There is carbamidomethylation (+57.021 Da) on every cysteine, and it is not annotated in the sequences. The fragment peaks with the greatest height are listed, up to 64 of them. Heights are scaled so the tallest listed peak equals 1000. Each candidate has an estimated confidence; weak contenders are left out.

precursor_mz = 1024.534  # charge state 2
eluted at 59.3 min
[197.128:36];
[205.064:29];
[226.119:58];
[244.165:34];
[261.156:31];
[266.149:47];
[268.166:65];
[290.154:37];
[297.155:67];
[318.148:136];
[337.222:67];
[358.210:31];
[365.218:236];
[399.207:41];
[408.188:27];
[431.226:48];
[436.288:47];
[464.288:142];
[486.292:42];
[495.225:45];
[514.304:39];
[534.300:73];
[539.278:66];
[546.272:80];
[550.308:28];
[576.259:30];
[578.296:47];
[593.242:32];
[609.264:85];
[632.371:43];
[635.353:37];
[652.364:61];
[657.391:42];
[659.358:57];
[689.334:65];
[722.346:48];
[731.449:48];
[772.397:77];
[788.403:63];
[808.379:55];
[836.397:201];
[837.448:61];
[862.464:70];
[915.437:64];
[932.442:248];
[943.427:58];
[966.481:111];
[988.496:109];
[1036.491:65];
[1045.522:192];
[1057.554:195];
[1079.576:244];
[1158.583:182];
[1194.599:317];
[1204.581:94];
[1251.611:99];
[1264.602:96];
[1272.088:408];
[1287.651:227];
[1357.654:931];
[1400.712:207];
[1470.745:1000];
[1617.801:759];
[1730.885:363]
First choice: M(ox)GLLFIYDLETTTPVYR - 99%
Mods: oxidation on M1; Chemical formula: C95H146N20O28S; Cleavages seen: 11 of 16; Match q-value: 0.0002
Ion assignments: 197.13 internal PV, 205.06 b2+, 261.16 internal LF, 290.15 a3+, 318.15 b3+, 431.23 b4+, 514.30 b5-CH4SO+, 534.30 y4+, 578.30 b5+, 635.35 y5+, 837.45 y7+, 966.48 y8+, 1079.58 y9+, 1194.60 y10+, 1357.65 y11+, 1470.75 y12+, 1617.80 y13+, 1730.89 y14+
Probably mixed in: TFTPQALEILCDSVLNPK/2 at m/z 1023.53, with 244.17 y2+, 358.21 y3+, 657.39 y6+, 932.44 y8+, 1287.65 y11+

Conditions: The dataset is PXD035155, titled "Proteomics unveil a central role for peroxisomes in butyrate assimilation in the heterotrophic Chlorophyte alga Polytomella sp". The biological source of the sample is Polytomella sp. SAG 198.80. Protein cleavage by trypsin. Instrument for these spectra: Q Exactive HF.